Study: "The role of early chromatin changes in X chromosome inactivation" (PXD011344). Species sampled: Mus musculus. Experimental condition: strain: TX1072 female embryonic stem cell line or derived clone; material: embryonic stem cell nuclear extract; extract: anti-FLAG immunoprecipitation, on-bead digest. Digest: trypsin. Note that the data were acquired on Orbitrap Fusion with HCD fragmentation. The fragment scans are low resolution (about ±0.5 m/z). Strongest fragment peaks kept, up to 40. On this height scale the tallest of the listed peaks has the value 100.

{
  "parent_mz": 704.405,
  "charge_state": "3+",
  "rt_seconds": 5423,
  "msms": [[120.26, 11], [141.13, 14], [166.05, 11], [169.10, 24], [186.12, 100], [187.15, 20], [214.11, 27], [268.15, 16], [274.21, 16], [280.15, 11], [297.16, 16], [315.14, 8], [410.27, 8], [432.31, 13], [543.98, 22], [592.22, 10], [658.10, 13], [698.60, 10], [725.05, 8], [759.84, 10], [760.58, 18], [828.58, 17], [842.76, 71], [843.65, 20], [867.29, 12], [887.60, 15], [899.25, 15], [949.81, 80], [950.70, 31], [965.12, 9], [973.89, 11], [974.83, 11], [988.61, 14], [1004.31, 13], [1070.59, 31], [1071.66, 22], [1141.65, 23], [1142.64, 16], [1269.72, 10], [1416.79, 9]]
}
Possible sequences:
1. TIVLVCPAALILGSYAHITR	60%
Labelled peaks: 214.11 -> b4++; 315.14 -> b6++; 658.10 -> y12++; 698.60 -> prec-H2O+++; 760.58 -> y6; 842.76 -> y16++